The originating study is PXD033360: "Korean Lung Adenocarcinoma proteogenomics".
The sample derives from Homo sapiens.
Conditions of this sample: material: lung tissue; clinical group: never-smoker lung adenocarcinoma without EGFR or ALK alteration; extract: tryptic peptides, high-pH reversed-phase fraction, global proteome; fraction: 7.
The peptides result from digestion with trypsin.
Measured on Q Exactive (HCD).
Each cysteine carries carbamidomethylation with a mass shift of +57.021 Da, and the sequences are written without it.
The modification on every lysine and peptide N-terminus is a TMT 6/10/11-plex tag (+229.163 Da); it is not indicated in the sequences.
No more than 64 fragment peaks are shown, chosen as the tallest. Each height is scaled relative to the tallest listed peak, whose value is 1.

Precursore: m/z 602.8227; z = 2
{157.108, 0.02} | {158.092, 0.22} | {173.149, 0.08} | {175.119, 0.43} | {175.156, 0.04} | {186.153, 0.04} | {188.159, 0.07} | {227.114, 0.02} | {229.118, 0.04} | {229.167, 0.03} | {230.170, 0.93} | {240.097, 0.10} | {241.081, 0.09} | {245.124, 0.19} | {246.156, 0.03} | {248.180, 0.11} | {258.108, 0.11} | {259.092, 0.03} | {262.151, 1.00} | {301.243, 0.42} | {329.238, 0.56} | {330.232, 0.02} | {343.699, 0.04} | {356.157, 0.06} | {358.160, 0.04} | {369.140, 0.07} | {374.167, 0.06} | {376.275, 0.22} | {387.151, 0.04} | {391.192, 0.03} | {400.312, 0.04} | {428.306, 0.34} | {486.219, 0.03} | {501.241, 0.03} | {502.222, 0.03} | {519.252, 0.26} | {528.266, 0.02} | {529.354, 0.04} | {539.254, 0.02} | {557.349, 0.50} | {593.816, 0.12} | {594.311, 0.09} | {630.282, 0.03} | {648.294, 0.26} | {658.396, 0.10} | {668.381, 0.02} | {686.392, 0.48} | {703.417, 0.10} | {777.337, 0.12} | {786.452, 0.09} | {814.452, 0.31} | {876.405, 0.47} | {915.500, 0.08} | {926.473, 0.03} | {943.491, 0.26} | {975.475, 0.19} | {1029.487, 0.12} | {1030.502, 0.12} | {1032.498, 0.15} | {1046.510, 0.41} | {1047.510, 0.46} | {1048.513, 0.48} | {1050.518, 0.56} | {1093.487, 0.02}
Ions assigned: {"175.119": "y1", "262.151": "y2", "391.192": "y3", "519.252": "y4", "648.294": "y5", "777.337": "y6", "876.405": "y7", "329.238": "b1", "428.306": "b2", "557.349": "b3", "686.392": "b4", "814.452": "b5", "943.491": "b6", "157.108": "y1-H2O", "158.092": "y1-NH3", "245.124": "y2-NH3", "374.167": "y3-NH3", "501.241": "y4-H2O", "502.222": "y4-NH3", "630.282": "y5-H2O", "668.381": "b4-H2O", "926.473": "b6-NH3", "301.243": "a1", "400.312": "a2", "529.354": "a3", "658.396": "a4", "786.452": "a5", "915.500": "a6", "593.816": "precursor-H2O++", "594.311": "precursor-NH3++", "229.118": "internal-VE", "240.097": "internal-EQ-H2O", "241.081": "internal-EE-H2O", "258.108": "internal-EQ", "259.092": "internal-EE", "358.160": "internal-VEE", "369.140": "internal-EEQ-H2O", "387.151": "internal-EEQ", "486.219": "internal-VEEQ", "230.170": "whole tag"}
Possible sequences:
1. VVEEQESR (confidence 99%)
Elemental formula: C47[13C]4H86N13[15N]O19
Theoretical neutral mass: 1203.6298 Da
Explained intensity: 70%
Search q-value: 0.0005
Observed mass: 1203.631 Da
Residues whose order the peaks leave open: none